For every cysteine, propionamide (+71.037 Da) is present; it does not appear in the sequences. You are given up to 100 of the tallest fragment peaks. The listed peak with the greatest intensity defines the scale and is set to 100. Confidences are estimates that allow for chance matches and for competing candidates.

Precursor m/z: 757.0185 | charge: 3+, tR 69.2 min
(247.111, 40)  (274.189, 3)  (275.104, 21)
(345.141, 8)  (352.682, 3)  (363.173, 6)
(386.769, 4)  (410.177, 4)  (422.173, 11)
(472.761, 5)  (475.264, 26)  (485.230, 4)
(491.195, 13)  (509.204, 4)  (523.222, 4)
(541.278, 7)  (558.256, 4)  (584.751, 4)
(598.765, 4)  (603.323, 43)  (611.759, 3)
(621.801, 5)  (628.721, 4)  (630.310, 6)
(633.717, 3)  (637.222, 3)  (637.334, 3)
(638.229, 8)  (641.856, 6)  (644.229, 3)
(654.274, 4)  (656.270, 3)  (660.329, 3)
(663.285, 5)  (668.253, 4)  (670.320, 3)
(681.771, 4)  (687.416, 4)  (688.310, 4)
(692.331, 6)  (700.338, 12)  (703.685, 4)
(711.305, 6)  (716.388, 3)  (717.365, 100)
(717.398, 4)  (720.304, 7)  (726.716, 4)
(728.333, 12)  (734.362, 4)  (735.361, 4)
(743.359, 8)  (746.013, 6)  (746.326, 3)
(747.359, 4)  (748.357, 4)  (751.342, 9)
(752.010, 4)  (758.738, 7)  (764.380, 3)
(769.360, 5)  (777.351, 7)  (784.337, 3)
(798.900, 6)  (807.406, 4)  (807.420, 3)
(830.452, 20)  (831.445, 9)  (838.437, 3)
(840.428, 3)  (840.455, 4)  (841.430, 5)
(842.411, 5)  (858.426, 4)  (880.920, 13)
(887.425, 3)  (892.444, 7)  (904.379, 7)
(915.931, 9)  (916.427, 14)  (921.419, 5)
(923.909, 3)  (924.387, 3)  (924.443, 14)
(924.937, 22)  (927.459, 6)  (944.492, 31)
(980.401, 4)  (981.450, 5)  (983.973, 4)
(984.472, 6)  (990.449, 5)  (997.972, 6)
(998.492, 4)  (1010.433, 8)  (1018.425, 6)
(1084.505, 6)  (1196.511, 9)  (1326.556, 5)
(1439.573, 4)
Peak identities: {"y(2)": 274.189, "y(4)": 475.264, "y(5)": 603.323, "y(6)": 717.365, "y(7)": 830.452, "y(8)": 944.492, "y(10)++": 630.310, "y(12)++": 743.359, "y(13)++": 807.406, "b(3)": 410.177, "b(6)": 784.337, "b(8)": 1010.433, "b(9)": 1196.511, "b(9)++": 598.765, "b(10)++": 663.285, "b(11)++": 720.304, "y(6)-NH3": 700.338, "y(8)-NH3": 927.459, "y(10)-NH3++": 621.801, "y(12)-H2O++": 734.362, "y(13)-NH3++": 798.900, "b(5)-H2O": 638.229, "b(10)-H2O++": 654.274, "b(11)-H2O++": 711.305, "parent-NH3+++": 751.342, "KPEW internal": 541.278, "PEWEN internal": 656.270}
First choice: DFFS[Formyl]MKPEWENLNQSNVR
Confidence: 55%
Competing matches: [Formyl]-DFFSMKPEWENLNQSNVR (prob. 20%)
The site of the modification is ambiguous.
Measured neutral mass: 2268.034 Da

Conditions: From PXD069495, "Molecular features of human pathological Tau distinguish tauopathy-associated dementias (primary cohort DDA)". Taxon: Homo sapiens. The sample: material: cerebral cortex; clinical group: chronic traumatic encephalopathy; extract: sarkosyl-insoluble fraction. Protein cleavage by trypsin. Recorded on timsTOF Pro.